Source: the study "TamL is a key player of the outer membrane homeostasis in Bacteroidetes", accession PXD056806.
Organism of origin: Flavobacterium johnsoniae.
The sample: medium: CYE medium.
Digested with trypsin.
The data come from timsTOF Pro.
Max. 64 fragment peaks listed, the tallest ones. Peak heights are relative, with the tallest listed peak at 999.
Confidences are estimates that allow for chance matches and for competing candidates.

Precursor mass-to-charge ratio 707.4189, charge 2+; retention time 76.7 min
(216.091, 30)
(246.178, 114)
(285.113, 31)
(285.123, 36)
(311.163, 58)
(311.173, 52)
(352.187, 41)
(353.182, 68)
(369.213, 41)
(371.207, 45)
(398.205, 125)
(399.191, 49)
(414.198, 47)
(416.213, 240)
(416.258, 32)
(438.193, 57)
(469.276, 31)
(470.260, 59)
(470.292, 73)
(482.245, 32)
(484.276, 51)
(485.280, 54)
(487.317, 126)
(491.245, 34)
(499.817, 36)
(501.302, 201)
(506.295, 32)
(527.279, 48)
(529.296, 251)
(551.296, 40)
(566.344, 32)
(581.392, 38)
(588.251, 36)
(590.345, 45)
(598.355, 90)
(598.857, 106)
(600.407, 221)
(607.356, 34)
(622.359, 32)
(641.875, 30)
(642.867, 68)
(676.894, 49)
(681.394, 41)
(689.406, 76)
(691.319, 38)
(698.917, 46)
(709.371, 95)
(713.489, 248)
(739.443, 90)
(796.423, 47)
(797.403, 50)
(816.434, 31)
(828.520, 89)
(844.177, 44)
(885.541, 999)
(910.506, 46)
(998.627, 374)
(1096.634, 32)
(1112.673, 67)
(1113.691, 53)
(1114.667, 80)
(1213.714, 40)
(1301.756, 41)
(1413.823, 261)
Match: ISTNIGDIIQIVK
Certainty: very strong, 99%
Mass error: -0.4 ppm
Backbone bonds with an ion: 9 of 12
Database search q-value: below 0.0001
Protein: Helix-turn-helix domain-containing protein (SAMN05444388_101657, A0A1M5H1C5)
Residues: 137-149
Taxon: Flavobacterium johnsoniae
Order not fixed by the main ion series: I1-S2, Q10-I11, V12-K13
Annotation: 246.18: y2; 487.32: y4; 600.41: y5; 713.49: y6; 828.52: y7; 885.54: y8; 998.63: y9; 499.82: y9(2+); 1112.67: y10; 1213.71: y11; 607.36: y11(2+); 416.21: b4; 529.30: b5; 470.29: y4-NH3; 598.36: y11-H2O(2+); 598.86: y11-NH3(2+); 641.88: y12-H2O(2+); 398.21: b4-H2O; 399.19: b4-NH3; 796.42: b8-H2O; 797.40: b8-NH3; 501.30: a5; 698.92: precursor-NH3(2+); 1413.82: precursor; 470.26: int(DIIQ)